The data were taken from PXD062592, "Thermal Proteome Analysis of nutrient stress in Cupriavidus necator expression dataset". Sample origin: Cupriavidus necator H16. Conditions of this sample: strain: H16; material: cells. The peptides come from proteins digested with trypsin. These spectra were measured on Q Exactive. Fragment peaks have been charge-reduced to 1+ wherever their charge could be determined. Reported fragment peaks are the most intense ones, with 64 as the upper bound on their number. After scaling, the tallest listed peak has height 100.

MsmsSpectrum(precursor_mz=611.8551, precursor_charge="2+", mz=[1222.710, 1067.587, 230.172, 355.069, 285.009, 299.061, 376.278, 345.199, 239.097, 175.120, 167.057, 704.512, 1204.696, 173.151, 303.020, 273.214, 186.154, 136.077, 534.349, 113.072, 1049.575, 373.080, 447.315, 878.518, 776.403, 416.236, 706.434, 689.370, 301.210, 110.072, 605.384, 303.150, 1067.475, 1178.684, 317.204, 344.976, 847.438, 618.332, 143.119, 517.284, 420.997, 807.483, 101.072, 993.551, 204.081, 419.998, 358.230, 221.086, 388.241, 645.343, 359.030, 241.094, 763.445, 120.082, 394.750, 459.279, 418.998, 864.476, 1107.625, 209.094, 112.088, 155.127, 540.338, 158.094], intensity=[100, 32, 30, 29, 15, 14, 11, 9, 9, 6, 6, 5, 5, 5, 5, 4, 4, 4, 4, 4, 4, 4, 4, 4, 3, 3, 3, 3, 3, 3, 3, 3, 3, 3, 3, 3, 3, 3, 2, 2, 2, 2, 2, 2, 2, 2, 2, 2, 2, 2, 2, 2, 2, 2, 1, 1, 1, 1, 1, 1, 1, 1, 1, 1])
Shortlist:
1. [TMT6plex]-DATTASAK[TMT6plex] (confidence 99%)
Theoretical neutral mass: 1221.6971 Da; Mass error: -1.2 ppm; Share of listed intensity explained: 48%; Backbone bonds with an ion: 7 of 7; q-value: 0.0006; From protein: sulfate adenylyltransferase (cysN1, Q0K7F0); Location: 323-330; Organism: Cupriavidus necator; Measured neutral mass: 1221.696 Da; Specificity: one end was not made by the enzyme
Marked peaks:
230.172	tag ion
317.204	a1
345.199	b1
376.278	y1
388.241	a2
416.236	b2
447.315	y2
517.284	b3
534.349	y3
605.384	y4
618.332	b4
689.370	b5
706.434	y5
776.403	b6
807.483	y6
847.438	b7
878.518	y7
1222.710	precursor